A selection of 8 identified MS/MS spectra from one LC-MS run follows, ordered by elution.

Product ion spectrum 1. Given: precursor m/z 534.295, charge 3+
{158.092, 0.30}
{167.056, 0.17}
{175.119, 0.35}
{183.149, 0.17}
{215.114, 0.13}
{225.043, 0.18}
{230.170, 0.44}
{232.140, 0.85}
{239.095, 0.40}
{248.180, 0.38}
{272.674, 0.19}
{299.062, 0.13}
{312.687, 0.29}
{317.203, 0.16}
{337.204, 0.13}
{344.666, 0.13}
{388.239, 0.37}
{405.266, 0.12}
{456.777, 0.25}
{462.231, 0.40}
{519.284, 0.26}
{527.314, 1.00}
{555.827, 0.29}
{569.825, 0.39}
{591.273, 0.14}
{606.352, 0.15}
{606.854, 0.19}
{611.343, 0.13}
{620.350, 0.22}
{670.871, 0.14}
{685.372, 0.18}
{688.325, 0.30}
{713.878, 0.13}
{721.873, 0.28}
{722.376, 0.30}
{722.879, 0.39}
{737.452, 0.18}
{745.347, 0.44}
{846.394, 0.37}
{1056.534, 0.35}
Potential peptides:
1. [TMT6plex]-SARPLTGPETEGR at M+1 | very strong
Modifications: a TMT 6/10/11-plex tag on the N-terminus; Chemical formula: C64[13C]4H115N20[15N]O23; Theoretical neutral mass: 1598.8579 Da; Bonds covered: 11 of 12; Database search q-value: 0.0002
Matched peaks:
mz,ion
158.092,y1-NH3
175.119,y1
215.114,y2-NH3
230.170,intact tag
232.140,y2
272.674,b3^2+
312.687,b4-NH3^2+
317.203,b1
344.666,y6^2+
388.239,b2
456.777,b7^2+
462.231,y4
527.314,b3-NH3
569.825,b9^2+
591.273,y5
611.343,b10-H2O^2+
620.350,b10^2+
688.325,y6
737.452,b5-NH3
745.347,y7
846.394,y8
1056.534,y10

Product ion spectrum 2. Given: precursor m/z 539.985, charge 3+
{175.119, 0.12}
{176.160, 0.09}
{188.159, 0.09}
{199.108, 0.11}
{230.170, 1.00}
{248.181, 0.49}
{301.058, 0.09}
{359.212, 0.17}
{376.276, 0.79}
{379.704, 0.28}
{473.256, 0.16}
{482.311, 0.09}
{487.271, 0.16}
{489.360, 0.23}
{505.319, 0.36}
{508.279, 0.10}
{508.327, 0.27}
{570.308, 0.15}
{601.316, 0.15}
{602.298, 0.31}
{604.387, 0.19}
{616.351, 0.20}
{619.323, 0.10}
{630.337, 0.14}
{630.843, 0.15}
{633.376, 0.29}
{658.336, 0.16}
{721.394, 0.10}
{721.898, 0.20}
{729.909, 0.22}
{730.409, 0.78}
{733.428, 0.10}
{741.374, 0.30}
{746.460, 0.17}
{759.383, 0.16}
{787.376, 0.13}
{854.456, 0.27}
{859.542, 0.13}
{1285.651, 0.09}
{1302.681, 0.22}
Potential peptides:
1. [TMT6plex]-EQDRLLQEK[TMT6plex] at M+1 | very strong
Modifications: a TMT 6/10/11-plex tag on the N-terminus and a TMT 6/10/11-plex tag on K9; Chemical formula: C64[13C]8H123N17[15N]2O22; Theoretical neutral mass: 1615.9299 Da; Bonds covered: 8 of 8; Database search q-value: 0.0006
Matched peaks:
mz,ion
230.170,intact tag
359.212,b1
376.276,y1
379.704,b4^2+
487.271,b2
505.319,y2
508.327,y6^2+
602.298,b3
616.351,y3-NH3
633.376,y3
741.374,b4-NH3
746.460,y4
854.456,b5-NH3
859.542,y5

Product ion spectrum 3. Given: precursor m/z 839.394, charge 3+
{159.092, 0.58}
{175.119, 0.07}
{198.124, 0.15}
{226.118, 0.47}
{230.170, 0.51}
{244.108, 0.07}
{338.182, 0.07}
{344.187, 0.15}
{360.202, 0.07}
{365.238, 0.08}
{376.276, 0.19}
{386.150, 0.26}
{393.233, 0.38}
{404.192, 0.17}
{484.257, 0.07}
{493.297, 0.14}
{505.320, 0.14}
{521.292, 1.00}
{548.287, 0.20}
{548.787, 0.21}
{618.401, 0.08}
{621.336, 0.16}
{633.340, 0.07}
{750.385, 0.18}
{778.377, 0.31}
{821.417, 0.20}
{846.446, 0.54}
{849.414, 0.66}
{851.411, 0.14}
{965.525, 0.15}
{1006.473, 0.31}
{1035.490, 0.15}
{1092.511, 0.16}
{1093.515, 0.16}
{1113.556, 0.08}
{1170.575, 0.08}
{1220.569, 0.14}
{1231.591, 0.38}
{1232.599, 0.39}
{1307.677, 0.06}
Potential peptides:
1. [TMT6plex]-YQPC[Carbamidomethyl]AWGQPQC[Carbamidomethyl]PQSIM[Oxidation]YR at M+1 | strong
2. [TMT6plex]-YQPC[Carbamidomethyl]AWGQPQC[Carbamidomethyl]P[Oxidation]QSIMYR at M+1 | very weak
3. [TMT6plex]-YQPC[Carbamidomethyl]AWGQP[Oxidation]QC[Carbamidomethyl]PQSIMYR at M+1 | very weak
Modifications: a TMT 6/10/11-plex tag on the N-terminus, carbamidomethylation on C4, carbamidomethylation on C11 and oxidation on M16; Chemical formula: C107[13C]4H164N29[15N]O31S3; Theoretical neutral mass: 2514.1445 Da; Bonds covered: 9 of 17; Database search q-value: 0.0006
Matched peaks, taking the likeliest candidate:
mz,ion
159.092,Imm-W
175.119,y1
230.170,intact tag
338.182,y2
365.238,a1
386.150,internal QPC[Carbamidomethyl]
393.233,b1
493.297,a2
521.292,b2
621.336,y5-CH4SO
750.385,a4
778.377,b4
821.417,a5
846.446,y7-CH4SO
849.414,b5
1006.473,y8-CH4SO
1035.490,b6
1092.511,b7
1093.515,b7 M+1
1220.569,b8
1231.591,y10-CH4SO
1232.599,y10-CH4SO M+1

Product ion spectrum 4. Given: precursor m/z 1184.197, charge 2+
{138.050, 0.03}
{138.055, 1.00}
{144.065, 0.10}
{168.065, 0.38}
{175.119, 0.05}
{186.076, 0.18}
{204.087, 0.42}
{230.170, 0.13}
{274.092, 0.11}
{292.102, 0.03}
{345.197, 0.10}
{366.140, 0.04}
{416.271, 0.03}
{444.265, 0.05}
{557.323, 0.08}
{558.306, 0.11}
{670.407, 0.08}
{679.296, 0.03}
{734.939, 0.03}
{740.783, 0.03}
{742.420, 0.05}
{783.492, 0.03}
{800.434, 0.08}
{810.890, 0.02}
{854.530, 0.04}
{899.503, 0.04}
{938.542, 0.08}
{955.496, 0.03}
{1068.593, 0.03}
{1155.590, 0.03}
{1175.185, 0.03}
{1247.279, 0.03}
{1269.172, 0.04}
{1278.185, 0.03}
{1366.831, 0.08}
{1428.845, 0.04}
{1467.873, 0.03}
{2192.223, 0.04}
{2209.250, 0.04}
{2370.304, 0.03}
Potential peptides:
1. [TMT6plex]-DVNLEVTAK[TMT6plex]PVPLNSGVR at M+1 | very strong
Modifications: a TMT 6/10/11-plex tag on the N-terminus and a TMT 6/10/11-plex tag on K9; Chemical formula: C99[13C]8H182N26[15N]2O31; Theoretical neutral mass: 2365.3735 Da; Bonds covered: 9 of 17; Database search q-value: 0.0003
Matched peaks:
mz,ion
175.119,y1
230.170,intact tag
345.197,b1
416.271,a2
444.265,b2
558.306,b3
742.420,y7
800.434,b5
899.503,b6
938.542,y9
1175.185,precursor-NH3^2+
1366.831,y11
1428.845,b9
1467.873,y12

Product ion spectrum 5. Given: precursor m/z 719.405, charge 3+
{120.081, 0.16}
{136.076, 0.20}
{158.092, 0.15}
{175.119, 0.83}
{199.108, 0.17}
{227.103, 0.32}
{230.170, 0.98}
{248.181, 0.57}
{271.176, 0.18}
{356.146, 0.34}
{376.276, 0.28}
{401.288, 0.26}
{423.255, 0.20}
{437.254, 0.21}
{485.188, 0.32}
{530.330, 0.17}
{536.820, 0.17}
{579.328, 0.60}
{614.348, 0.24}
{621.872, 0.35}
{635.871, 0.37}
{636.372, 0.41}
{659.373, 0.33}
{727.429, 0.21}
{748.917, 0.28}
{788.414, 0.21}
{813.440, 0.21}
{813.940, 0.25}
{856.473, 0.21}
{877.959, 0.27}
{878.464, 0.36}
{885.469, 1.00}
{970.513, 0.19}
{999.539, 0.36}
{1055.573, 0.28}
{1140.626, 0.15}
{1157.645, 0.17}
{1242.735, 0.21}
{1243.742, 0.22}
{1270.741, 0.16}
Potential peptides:
1. [TMT6plex]-ASSRLENLGIPEEELLR at M+1 | very strong
Modifications: a TMT 6/10/11-plex tag on the N-terminus; Chemical formula: C90[13C]4H160N25[15N]O31; Theoretical neutral mass: 2154.1847 Da; Bonds covered: 9 of 16; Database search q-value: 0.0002
Matched peaks:
mz,ion
158.092,y1-NH3
175.119,y1
199.108,internal PE-CO
227.103,internal PE
230.170,intact tag
271.176,y2-NH3
356.146,internal PEE
401.288,y3
437.254,b6^2+
485.188,internal PEEE
530.330,y4
579.328,b9^2+
614.348,b4-NH3
635.871,b10^2+
636.372,b10^2+ M+1
659.373,y5
727.429,b5-NH3
748.917,b12^2+
788.414,y6
813.440,b13^2+
813.940,b13^2+ M+1
856.473,b6-NH3
877.959,b14^2+
878.464,b14^2+ M+1
885.469,y7
970.513,b7-NH3
1055.573,y9
1140.626,b9-NH3
1157.645,b9
1242.735,a10
1243.742,a10 M+1
1270.741,b10

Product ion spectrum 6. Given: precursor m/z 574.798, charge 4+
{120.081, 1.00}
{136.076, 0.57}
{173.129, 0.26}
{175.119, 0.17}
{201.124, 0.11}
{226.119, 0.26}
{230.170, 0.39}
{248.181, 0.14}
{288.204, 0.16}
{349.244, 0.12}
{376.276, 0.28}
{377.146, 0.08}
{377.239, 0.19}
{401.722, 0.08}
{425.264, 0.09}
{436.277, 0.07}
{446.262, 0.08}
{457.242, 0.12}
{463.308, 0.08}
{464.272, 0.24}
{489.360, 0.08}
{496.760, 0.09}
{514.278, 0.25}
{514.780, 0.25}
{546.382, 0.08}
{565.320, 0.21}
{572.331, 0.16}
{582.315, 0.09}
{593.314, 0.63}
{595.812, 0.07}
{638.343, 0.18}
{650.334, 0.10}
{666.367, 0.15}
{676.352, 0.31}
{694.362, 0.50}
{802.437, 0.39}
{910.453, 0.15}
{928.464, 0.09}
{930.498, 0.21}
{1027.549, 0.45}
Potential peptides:
1. [TMT6plex]-FSETFSLYPQFM[Oxidation]FHLR at M+1 | strong
Modifications: a TMT 6/10/11-plex tag on the N-terminus and oxidation on M12; Chemical formula: C107[13C]4H156N23[15N]O27S; Theoretical neutral mass: 2294.1397 Da; Bonds covered: 9 of 15; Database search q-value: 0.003
Matched peaks:
mz,ion
120.081,Imm-F
136.076,Imm-Y
173.129,internal SL-CO
175.119,y1
201.124,internal SL
226.119,internal PQ
230.170,intact tag
288.204,y2
349.244,a1
377.239,b1
425.264,y3
436.277,a2
446.262,b2-H2O
464.272,b2
565.320,a3
572.331,y4
593.314,b3
666.367,a4
676.352,b4-H2O
694.362,b4
802.437,y6-CH4SO
910.453,b6-H2O
928.464,b6
930.498,y7-CH4SO
1027.549,y8-CH4SO

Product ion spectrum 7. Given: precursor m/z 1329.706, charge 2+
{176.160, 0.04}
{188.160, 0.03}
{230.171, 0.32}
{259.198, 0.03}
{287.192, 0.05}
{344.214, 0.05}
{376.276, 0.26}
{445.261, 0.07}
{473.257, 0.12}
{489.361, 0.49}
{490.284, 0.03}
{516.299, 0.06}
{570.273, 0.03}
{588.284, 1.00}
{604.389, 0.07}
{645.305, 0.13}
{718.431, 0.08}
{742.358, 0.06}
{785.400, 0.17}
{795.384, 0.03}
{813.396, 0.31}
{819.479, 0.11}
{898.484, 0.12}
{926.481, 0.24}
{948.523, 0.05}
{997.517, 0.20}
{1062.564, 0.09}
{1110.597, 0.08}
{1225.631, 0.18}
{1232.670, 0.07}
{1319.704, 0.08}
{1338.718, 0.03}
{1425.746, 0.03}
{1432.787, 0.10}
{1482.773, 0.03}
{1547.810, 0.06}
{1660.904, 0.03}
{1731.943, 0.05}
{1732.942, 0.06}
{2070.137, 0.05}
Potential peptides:
1. [TMT6plex]-GGEDGPAIAIDLSGINETNDLK[TMT6plex] at M+1 | very strong
Modifications: a TMT 6/10/11-plex tag on the N-terminus and a TMT 6/10/11-plex tag on K22; Chemical formula: C108[13C]8H191N27[15N]2O41; Theoretical neutral mass: 2656.3961 Da; Bonds covered: 21 of 21; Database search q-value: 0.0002
Matched peaks:
mz,ion
230.171,intact tag
259.198,a1
287.192,b1
344.214,b2
376.276,y1
445.261,a3
473.257,b3
489.361,y2
570.273,b4-H2O
588.284,b4
604.389,y3
645.305,b5
718.431,y4
742.358,b6
785.400,a7
795.384,b7-H2O
813.396,b7
819.479,y5
898.484,a8
926.481,b8
948.523,y6
997.517,b9
1062.564,y7
1110.597,b10
1225.631,b11
1232.670,y9
1319.704,y10
1338.718,b12
1425.746,b13
1432.787,y11
1482.773,b14
1547.810,y12
1660.904,y13
1731.943,y14
1732.942,y14 M+1
2070.137,y18

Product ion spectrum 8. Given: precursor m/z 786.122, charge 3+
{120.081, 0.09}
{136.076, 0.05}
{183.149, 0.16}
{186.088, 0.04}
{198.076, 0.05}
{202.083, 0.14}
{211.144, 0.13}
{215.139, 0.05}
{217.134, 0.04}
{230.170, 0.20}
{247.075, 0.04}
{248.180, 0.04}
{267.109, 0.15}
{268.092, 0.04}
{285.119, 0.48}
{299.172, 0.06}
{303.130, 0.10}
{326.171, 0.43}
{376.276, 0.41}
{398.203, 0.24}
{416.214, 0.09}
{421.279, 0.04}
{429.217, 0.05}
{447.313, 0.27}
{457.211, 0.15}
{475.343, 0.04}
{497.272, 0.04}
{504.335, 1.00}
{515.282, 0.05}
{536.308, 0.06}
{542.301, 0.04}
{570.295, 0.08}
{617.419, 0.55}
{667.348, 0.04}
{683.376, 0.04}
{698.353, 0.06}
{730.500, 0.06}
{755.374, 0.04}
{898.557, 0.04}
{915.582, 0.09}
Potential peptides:
1. NSTIVFPLPIDMLQGIIGAK[TMT6plex] | very strong
Modifications: a TMT 6/10/11-plex tag on K20; Chemical formula: C106[13C]4H183N24[15N]O29S; Theoretical neutral mass: 2355.3439 Da; Bonds covered: 10 of 19; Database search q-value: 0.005
Matched peaks:
mz,ion
120.081,Imm-F
183.149,internal PL-CO
186.088,internal QG
202.083,b2
211.144,internal PL
215.139,internal TI
230.170,intact tag
247.075,internal DM
285.119,b3-H2O
299.172,internal LQG
303.130,b3
326.171,internal PID
376.276,y1
398.203,b4-H2O
416.214,b4
421.279,internal PLPI
447.313,y2
457.211,internal PIDM
497.272,b5-H2O
504.335,y3
515.282,b5
536.308,internal PLPID
570.295,internal PIDML
617.419,y4
667.348,internal PLPIDM
698.353,internal PIDMLQ
730.500,y5
898.557,y7-NH3
915.582,y7

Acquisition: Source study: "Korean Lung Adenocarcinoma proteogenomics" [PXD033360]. Sampled organism(s): Homo sapiens. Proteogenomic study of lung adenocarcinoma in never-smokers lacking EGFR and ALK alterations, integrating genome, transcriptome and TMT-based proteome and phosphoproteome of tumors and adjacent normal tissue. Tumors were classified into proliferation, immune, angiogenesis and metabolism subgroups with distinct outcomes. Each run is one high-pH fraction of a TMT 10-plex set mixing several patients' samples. Experimental condition: material: lung tissue; clinical group: never-smoker lung adenocarcinoma without EGFR or ALK alteration; extract: tryptic peptides, high-pH reversed-phase fraction, global proteome; fraction: 2. Proteins were proteolysed with trypsin. The spectra come from Q Exactive, and fragmentation was by HCD.